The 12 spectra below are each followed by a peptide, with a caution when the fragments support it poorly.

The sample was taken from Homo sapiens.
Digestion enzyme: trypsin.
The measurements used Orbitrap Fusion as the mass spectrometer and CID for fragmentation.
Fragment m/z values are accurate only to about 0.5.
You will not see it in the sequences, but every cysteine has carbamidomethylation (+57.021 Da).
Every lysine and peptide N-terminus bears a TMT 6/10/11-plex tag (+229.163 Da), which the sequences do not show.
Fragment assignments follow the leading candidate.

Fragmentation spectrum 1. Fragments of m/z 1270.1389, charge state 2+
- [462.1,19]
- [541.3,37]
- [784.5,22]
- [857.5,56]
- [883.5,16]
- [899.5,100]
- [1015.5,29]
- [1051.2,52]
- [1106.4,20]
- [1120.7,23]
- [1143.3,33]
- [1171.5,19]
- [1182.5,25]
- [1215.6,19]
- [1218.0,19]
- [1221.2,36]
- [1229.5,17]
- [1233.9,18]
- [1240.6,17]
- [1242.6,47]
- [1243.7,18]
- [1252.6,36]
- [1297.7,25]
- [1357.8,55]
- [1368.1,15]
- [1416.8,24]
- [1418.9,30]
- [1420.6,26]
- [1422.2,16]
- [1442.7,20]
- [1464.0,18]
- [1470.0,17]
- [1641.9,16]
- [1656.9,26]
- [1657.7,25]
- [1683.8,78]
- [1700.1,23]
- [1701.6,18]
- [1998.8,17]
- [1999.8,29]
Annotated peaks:
b3	541.3
b6	784.5
b7	883.5
y8	899.5
y21^2	1106.4
b10	1182.5
y11	1242.6
y11 M+1	1243.7
b11	1297.7
y12	1357.8
y15	1656.9
y15 M+1	1657.7
Likeliest peptide: VPDSVGVSPDDLDDTGQPVLER
Conf.: 90%
Runners-up: nothing close
Mass error: -0.8 ppm
Share of listed intensity explained: 36%
Source protein: Protein dispatched homolog 2 (DISP2, A7MBM2)

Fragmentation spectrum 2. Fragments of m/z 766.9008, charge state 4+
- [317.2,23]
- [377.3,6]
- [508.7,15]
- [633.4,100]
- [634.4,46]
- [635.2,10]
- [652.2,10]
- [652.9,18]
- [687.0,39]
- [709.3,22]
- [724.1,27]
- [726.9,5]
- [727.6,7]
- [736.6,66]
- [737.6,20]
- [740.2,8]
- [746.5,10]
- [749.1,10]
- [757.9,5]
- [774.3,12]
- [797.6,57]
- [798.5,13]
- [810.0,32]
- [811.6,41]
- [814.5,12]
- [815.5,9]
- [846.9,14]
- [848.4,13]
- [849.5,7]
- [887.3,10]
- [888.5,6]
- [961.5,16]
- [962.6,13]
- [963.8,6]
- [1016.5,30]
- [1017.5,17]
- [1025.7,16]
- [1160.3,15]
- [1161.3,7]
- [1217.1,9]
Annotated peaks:
y3^2	317.2
y3	633.4
y3 M+1	634.4
b11^2	687.0
y10^2	724.1
b12-18^2	727.6
b12^2	736.6
y4	746.5
y11^2	797.6
b13^2	810.0
y12^2	846.9
b7	887.3
b8	1016.5
b8 M+1	1017.5
b19^2	1160.3
Likeliest peptide: AGTAGWNEPQMVFPNIVNYLPCK
Conf.: 90%
Runners-up: nothing close
Mass error: +0.8 ppm
Share of listed intensity explained: 61%
Source protein: Actin-like protein 8 (ACTL8, Q9H568)

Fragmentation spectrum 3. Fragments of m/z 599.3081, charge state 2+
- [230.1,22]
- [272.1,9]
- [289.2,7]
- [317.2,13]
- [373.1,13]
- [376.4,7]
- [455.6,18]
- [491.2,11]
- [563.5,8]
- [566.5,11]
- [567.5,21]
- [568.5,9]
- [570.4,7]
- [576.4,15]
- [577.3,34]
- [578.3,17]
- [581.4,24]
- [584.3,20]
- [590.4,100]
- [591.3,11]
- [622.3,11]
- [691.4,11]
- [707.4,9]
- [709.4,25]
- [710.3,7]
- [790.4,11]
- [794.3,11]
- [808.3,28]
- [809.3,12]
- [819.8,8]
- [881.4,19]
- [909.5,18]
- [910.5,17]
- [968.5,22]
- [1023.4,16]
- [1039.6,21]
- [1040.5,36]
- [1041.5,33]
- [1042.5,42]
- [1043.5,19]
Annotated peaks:
y3-17	272.1
b1	317.2
y4-17	373.1
a2	376.4
b3	491.2
y6	576.4
p-18^2	590.4
b4	622.3
b5-18	691.4
y7	707.4
b5	709.4
b5 M+1	710.3
b6-18	790.4
y8	794.3
b6	808.3
b6 M+1	809.3
y9	881.4
b7	909.5
b9	1023.4
Likeliest peptide: SSSMSVTGGR
Conf.: 99%
Runners-up: nothing close
Mass error: -0.5 ppm
Share of listed intensity explained: 46%
Source protein: Neuron navigator 1 (NAV1, Q8NEY1)

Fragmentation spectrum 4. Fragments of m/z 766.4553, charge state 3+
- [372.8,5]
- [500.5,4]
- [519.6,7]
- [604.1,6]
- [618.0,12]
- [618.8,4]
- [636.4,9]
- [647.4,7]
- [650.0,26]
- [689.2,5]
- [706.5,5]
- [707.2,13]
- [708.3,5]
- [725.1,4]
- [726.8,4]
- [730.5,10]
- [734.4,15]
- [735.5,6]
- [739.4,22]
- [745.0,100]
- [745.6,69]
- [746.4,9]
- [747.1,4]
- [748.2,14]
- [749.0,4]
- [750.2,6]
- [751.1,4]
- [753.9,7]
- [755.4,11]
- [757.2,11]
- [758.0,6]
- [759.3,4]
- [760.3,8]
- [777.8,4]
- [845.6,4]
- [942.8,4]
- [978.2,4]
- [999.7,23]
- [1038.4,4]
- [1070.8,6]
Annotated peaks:
y5^2	372.8
y8^2	500.5
y4	647.4
b8^2	650.0
b5	745.6
y6	845.6
y14^2	942.8
y15^2	978.2
y8	999.7
Likeliest peptide: LASPM(ox)KPVPGTPPSSK
Conf.: 90%
Runners-up: nothing close
Mass error: +0.3 ppm
Share of listed intensity explained: 31%
Source protein: Mediator of RNA polymerase II transcription subunit 1 (MED1, Q15648)

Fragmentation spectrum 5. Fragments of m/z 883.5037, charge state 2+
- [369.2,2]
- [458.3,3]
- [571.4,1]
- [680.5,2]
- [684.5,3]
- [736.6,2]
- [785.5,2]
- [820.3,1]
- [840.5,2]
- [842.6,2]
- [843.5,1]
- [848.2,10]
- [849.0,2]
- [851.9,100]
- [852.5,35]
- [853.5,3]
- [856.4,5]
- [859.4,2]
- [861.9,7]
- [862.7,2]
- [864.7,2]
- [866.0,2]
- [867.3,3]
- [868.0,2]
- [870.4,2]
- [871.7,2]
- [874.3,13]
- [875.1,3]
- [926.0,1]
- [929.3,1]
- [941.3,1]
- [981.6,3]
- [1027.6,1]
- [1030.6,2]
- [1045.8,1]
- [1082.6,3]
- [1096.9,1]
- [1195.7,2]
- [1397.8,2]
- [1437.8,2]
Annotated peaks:
y3	369.2
b2	458.3
b3	571.4
b4	684.5
b5	785.5
p-18^2	874.3
y10	981.6
b8	1030.6
y11	1082.6
y12	1195.7
b12	1397.8
y14	1437.8
Likeliest peptide: VELITSGTGPNVPPR
Conf.: 90%
Runners-up: nothing close
Mass error: -0.5 ppm
Share of listed intensity explained: 16%
Source protein: Inactive tyrosine-protein kinase PEAK1 (PEAK1, Q9H792)

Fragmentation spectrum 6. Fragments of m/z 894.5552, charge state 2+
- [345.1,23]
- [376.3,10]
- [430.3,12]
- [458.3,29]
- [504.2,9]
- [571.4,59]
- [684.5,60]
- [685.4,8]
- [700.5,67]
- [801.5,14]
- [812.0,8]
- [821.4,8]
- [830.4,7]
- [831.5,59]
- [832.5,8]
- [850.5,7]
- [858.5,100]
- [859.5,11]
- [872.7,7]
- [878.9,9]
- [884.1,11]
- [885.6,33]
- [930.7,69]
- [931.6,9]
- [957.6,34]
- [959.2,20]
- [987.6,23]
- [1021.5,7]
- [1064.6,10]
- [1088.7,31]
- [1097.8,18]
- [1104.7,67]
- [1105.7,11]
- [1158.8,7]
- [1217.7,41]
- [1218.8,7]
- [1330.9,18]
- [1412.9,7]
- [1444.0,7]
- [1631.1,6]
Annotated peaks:
b1	345.1
y1	376.3
a2	430.3
b2	458.3
y2	504.2
b3	571.4
b4	684.5
b4 M+1	685.4
y4	700.5
y5	801.5
b5	831.5
b5 M+1	832.5
y6	858.5
y6 M+1	859.5
p-18^2	885.6
b6	930.7
b6 M+1	931.6
y7	957.6
b7	987.6
b8	1088.7
y8	1104.7
y8 M+1	1105.7
y9	1217.7
y9 M+1	1218.8
y10	1330.9
b11	1412.9
y11	1444.0
Likeliest peptide: DIIIFVGTPVQK
Conf.: 99%
Runners-up: nothing close
Mass error: -0.2 ppm
Share of listed intensity explained: 87%
Source protein: Proliferation marker protein Ki-67 (MKI67, P46013)

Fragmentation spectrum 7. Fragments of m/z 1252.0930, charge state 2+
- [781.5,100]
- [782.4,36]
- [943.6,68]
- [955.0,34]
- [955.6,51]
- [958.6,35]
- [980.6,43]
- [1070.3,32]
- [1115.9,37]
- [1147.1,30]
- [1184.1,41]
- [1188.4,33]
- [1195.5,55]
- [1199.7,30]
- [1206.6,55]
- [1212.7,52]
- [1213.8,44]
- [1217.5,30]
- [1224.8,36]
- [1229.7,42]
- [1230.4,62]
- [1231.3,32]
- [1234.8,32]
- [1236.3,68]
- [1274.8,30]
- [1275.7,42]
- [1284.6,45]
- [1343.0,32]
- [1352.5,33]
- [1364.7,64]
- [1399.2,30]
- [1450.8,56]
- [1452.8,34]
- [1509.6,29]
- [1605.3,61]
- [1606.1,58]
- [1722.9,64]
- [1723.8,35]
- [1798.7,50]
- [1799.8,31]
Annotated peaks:
b4	781.5
b4 M+1	782.4
y8	958.6
b8	1229.7
y11	1274.8
y15	1722.9
y15 M+1	1723.8
Likeliest peptide: LCYDAFTENMAGENQLLER
Conf.: 60%
Runners-up: nothing close

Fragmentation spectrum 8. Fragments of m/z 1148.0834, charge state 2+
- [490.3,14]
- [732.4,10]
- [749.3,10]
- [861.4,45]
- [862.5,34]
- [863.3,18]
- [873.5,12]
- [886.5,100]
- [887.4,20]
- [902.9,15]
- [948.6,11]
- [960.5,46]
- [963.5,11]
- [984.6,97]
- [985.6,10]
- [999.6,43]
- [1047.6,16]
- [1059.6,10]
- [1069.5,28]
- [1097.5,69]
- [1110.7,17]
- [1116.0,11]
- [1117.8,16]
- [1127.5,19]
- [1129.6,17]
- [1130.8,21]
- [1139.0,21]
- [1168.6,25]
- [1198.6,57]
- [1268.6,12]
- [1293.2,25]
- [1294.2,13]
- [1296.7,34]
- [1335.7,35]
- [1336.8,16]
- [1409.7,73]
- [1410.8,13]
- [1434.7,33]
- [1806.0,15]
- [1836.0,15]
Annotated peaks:
b2	490.3
b6	732.4
b7	861.4
y8	886.5
y8 M+1	887.4
b8	960.5
y9	999.6
a9	1069.5
b9	1097.5
p-18^2	1139.0
b10	1168.6
y11	1198.6
b11	1296.7
y12	1335.7
y12 M+1	1336.8
b12	1409.7
b12 M+1	1410.8
y13	1434.7
y18	1806.0
b16	1836.0
Likeliest peptide: MEGGGAEVHAQLPSLEGDLR
Conf.: 90%
Runners-up: nothing close
Mass error: -0.2 ppm
Share of listed intensity explained: 64%
Source protein: Neuroblast differentiation-associated protein AHNAK (AHNAK, Q09666)

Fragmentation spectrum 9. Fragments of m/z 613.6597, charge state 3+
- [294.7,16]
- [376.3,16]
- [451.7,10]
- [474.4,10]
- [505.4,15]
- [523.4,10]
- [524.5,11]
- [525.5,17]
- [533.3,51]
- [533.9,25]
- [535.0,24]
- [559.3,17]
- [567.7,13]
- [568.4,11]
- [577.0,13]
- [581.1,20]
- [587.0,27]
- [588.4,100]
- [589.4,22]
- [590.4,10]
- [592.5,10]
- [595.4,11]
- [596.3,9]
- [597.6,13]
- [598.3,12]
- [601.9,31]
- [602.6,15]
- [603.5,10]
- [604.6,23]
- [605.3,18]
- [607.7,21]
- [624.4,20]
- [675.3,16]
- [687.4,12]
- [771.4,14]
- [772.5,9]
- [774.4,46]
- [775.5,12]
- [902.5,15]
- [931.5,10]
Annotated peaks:
b2	474.4
b7-18^2	524.5
b7^2 or a3	533.3
b8^2	577.0
y5	588.4
y5 M+1	589.4
p-18^3	607.7
y6	687.4
b5-17	771.4
y7	774.4
y7 M+1	775.5
b6	902.5
Likeliest peptide: MLSLNNYSVPQSTR
Conf.: 90%
Runners-up: nothing close
Mass error: +0.7 ppm
Share of listed intensity explained: 43%
Source protein: Protein mono-ADP-ribosyltransferase PARP9 (PARP9, Q8IXQ6)

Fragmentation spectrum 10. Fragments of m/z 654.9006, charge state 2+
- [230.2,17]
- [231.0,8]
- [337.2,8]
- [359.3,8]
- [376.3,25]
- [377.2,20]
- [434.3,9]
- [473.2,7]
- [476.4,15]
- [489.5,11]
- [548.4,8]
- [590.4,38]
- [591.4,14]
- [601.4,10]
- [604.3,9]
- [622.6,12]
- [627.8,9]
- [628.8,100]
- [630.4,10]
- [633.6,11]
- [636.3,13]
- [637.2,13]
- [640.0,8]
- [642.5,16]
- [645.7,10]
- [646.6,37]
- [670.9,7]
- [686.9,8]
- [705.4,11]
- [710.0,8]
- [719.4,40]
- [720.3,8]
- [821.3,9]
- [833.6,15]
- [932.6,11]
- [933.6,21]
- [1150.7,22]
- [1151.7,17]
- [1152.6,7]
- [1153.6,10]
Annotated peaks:
y1-17	359.3
y1	376.3
b2	476.4
y2	489.5
y3	590.4
y3 M+1	591.4
b3	604.3
p-18^2	645.7
y4	705.4
b4	719.4
b4 M+1	720.3
y5	833.6
y6	932.6
b6	933.6
Likeliest peptide: FVQDTLK
Conf.: 90%
Runners-up: nothing close
Mass error: +0.9 ppm
Share of listed intensity explained: 37%
Source protein: Trafficking protein particle complex subunit 3 (TRAPPC3, O43617)

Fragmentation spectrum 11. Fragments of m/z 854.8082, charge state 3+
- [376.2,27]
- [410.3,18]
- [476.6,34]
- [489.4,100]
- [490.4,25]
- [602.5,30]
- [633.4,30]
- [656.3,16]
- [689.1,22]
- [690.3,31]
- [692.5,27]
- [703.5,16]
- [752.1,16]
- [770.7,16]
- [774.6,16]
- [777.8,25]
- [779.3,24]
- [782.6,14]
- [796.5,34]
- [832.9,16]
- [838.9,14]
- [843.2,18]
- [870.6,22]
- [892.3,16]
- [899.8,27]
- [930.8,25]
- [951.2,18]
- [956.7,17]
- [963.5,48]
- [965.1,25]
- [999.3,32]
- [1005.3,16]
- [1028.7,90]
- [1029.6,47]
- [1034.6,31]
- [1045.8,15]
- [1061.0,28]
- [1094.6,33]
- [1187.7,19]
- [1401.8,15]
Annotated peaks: -
Likeliest peptide: no peptide assigned

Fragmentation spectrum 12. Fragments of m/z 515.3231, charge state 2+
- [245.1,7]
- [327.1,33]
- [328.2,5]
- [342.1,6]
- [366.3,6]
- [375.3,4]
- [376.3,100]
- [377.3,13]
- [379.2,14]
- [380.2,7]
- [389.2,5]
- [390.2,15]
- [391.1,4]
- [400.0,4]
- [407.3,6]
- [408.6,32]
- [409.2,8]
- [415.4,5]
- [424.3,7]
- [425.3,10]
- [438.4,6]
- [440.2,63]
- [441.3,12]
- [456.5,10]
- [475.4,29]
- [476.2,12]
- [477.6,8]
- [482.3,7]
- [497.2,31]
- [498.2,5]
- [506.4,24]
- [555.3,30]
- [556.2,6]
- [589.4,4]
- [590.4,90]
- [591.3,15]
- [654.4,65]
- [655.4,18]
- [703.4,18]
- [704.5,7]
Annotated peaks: -
Likeliest peptide: unidentified